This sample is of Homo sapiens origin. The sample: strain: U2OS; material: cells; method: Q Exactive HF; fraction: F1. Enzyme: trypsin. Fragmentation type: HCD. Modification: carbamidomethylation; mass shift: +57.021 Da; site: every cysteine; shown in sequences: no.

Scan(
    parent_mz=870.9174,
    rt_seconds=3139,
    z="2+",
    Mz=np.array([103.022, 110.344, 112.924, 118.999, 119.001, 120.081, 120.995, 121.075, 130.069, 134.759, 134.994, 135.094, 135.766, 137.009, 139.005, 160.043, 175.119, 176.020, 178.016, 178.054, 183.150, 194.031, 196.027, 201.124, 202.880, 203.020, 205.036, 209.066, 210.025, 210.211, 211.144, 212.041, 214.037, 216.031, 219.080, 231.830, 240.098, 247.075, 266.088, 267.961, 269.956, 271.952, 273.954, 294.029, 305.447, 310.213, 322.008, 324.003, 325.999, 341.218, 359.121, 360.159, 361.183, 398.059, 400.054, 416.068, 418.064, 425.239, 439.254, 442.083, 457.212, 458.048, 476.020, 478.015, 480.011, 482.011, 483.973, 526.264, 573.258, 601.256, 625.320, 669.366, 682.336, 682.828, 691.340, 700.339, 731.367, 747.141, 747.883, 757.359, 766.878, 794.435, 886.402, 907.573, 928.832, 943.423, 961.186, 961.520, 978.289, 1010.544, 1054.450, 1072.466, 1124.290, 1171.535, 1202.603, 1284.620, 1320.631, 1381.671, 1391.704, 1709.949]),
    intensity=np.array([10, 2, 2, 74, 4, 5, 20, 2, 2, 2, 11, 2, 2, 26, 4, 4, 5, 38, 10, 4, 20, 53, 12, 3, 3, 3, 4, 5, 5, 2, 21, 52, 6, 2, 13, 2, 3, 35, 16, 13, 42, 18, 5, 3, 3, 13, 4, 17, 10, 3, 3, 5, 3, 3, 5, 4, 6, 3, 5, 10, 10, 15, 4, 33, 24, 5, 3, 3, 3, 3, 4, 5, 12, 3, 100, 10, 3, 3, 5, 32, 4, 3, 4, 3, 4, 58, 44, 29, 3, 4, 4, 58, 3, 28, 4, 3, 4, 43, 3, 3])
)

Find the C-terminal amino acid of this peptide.
Arginine, symbol R.

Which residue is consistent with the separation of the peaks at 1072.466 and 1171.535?
It works out to 99.069, which fits valine (V) (residue mass 99.068).

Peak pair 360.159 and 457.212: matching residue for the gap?
Difference 97.053, in line with proline (P) (residue mass 97.053).

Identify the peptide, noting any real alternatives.
DMLPLVEGEGPQNGER
ID confidence: confident

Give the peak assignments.
175.119: y(1), 361.183: y(3), 700.339: y(6), 757.359: y(7), 886.402: y(8), 943.423: y(9), 1072.466: y(10), 1171.535: y(11), 1284.620: y(12), 1381.671: y(13), 691.340: y(13)++, 747.883: y(14)++, 247.075: b(2), 360.159: b(3), 457.212: b(4), 669.366: b(6), 1054.450: y(10)-H2O, 682.828: y(13)-NH3++, 219.080: a(2), 310.213: internal PLV, 439.254: internal PLVE, 625.320: internal PLVEGE

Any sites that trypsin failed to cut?
No missed sites.

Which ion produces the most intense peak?
m/z 691.340 = y(13)++; the last 13 residues (PLVEGEGPQNGER), charge 2+.

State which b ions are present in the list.
b2, b3, b4 and b6.